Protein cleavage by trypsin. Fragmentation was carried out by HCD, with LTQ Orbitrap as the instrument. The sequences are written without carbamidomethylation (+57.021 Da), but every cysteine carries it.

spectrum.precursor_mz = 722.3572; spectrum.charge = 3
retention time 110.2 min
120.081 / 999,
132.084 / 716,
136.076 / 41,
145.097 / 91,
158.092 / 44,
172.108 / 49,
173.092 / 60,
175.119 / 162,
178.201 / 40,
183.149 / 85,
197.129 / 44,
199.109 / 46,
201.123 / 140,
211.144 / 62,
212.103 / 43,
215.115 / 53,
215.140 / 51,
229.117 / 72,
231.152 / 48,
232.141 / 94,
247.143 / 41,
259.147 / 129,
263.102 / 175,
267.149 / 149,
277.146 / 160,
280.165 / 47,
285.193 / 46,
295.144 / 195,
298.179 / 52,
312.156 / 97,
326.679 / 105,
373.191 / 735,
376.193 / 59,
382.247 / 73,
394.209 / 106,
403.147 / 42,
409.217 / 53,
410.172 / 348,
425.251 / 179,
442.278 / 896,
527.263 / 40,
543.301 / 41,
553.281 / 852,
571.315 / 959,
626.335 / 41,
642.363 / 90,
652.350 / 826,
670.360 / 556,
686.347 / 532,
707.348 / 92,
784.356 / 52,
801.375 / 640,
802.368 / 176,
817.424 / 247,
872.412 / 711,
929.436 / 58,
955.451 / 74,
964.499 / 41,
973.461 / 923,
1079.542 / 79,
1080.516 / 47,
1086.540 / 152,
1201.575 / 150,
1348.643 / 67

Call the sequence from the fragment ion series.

Neutral precursor mass: 2164.050 Da, from m/z 722.3572 at charge 3+.

From a start of water plus a proton (19.018), the y ions read from the C-terminal end:
y1 175.119: +156.101 = R
y2 232.141: +57.022 = G
y4 442.278: +210.137 = tentatively L/I + P, order unknown
y5 571.315: +129.037 = E
y6 686.347: +115.032 = D
y7 801.375: +115.028 = D
y8 872.412: +71.037 = A
y9 973.461: +101.049 = T
y10 1086.540: +113.079 = L/I
y11 1201.575: +115.035 = D
y12 1348.643: +147.068 = F
Beyond the last y ion, up to the whole peptide (MH+): 816.41 = residues not identified by this step

Here is the b series, read from the N-terminus and starting from a proton (1.007):
b(n) 259.147: +258.140 = residues not identified by this step
b(n) 373.191: +114.044 = N
b(n) 670.360: +297.169 = residues not identified by this step
b(n) 817.424: +147.064 = F
b(n) 964.499: +147.075 = F

The steps fix [258.140]N[297.169]FFDLTADDE[210.137]GR, where a mass stands for residues that they leave open. L = Leu or Ile.

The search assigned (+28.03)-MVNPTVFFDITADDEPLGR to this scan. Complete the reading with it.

258.140 Da is (+28.03)-MV, whose residues add up to 258.140.
297.169 Da is PTV, whose residues add up to 297.169.
210.137 Da is PL, whose residues add up to 210.137.
Total: 2164.051 Da calculated, 2164.050 Da from the precursor.

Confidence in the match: 90%
Identified fragments: 120.08 (Imm-F) | 132.08 (a1) | 145.10 (internal TA-CO) | 158.09 (y1-NH3) | 173.09 (internal TA) | 175.12 (y1) | 183.15 (internal PL-CO) | 197.13 (internal IT-H2O) | 199.11 (internal PT) | 201.12 (internal TV) | 211.14 (internal PL) | 212.10 (internal NP) | 215.12 (y2-NH3) | 215.14 (internal IT) | 229.12 (internal DI) | 231.15 (a2) | 232.14 (y2) | 247.14 (internal VF) | 259.15 (b2) | 263.10 (internal FD) | 267.15 (internal FF-CO) | 280.17 (internal PTV-H2O) | 295.14 (internal FF) | 298.18 (internal PTV) | 373.19 (b3) | 403.15 (internal TADD) | 410.17 (internal FFD) | 425.25 (y4-NH3) | 442.28 (y4) | 553.28 (b5-H2O) | 571.32 (y5) | 642.36 (a6) | 652.35 (b6-H2O) | 670.36 (b6) | 686.35 (y6) | 801.38 (y7) | 817.42 (b7) | 872.41 (y8) | 955.45 (y9-H2O) | 964.50 (b8) | 973.46 (y9) | 1086.54 (y10) | 1201.58 (y11) | 1348.64 (y12)